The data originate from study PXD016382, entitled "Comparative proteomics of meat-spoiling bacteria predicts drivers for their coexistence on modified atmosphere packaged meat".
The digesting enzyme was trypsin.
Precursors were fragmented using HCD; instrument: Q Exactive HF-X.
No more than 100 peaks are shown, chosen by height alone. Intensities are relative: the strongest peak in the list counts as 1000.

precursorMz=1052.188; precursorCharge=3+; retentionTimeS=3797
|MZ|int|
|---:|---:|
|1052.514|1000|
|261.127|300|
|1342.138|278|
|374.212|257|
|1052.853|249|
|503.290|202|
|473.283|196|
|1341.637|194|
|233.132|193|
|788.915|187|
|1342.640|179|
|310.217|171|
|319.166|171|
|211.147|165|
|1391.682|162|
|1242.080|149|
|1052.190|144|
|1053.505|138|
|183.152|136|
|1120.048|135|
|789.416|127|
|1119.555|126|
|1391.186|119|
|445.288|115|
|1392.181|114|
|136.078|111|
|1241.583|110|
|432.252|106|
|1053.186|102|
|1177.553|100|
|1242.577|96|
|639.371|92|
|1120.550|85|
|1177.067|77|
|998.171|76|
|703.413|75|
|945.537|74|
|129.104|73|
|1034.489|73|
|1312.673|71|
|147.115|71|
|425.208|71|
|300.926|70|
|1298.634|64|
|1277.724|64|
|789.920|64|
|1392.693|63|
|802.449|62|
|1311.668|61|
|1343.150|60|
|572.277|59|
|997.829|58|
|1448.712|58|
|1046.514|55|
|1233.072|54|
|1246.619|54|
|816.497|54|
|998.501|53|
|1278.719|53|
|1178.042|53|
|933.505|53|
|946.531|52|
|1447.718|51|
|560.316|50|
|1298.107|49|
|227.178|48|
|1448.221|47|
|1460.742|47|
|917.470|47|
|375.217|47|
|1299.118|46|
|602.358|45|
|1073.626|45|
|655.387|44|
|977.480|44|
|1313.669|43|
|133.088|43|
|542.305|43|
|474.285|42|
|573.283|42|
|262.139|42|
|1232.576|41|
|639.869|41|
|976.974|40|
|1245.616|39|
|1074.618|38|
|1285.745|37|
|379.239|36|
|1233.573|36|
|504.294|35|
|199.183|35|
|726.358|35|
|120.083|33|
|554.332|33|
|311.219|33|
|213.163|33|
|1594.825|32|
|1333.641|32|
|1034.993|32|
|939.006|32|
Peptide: YPIVSIEDGLDENDW[+15.9949]DGFKELTVALGDK
Assignment confidence: 75%
Also possible: nothing close
Peak identities: Imm-F = 120.083; y1-H2O+ = 129.104; Imm-Y = 136.078; y1+ = 147.115; int. PI-CO = 183.152; int. PI = 211.147; int. IV = 213.163; a2+ = 233.132; b2+ = 261.127; y2+ = 262.139; int. PIV = 310.217; int. PIV iso1 = 311.219; y3+ = 319.166; b3+ = 374.212; b3+ iso1 = 375.217; y4+ = 432.252; a4+ = 445.288; b4+ = 473.283; b4+ iso1 = 474.285; y5+ = 503.290; y5+ iso1 = 504.294; b5-H2O+ = 542.305; b5+ = 560.316; y6+ = 602.358; y12++ = 639.371; y12++ iso1 = 639.869; b6-H2O+ = 655.387; y7+ = 703.413; y14-H2O++ = 788.915; y14-H2O++ iso1 = 789.416; y14-H2O++ iso2 = 789.920; b7+ = 802.449; y8+ = 816.497; b8+ = 917.470; y9+ = 945.537; y17++ = 976.974; y17++ iso1 = 977.480; y27+++ = 997.829; y27+++ iso1 = 998.171; y27+++ iso2 = 998.501; y18++ = 1034.489; y18++ iso1 = 1034.993; precursor+++ = 1052.190; y10+ = 1073.626; y20++ = 1119.555; y20++ iso1 = 1120.048; y20++ iso2 = 1120.550; y21++ = 1177.067; y22-H2O++ = 1232.576; y22-H2O++ iso1 = 1233.072; y22-H2O++ iso2 = 1233.573; y22++ = 1241.583; y22++ iso1 = 1242.080; y22++ iso2 = 1242.577; y12+ = 1277.724; y12+ iso1 = 1278.719; y23++ = 1298.107; y24++ = 1341.637; y24++ iso1 = 1342.138; y24++ iso2 = 1342.640; y24++ iso3 = 1343.150; y25++ = 1391.186; y25++ iso1 = 1391.682; y25++ iso2 = 1392.181; y25++ iso3 = 1392.693; y26++ = 1447.718; y26++ iso1 = 1448.221; y26++ iso2 = 1448.712; y14+ = 1594.825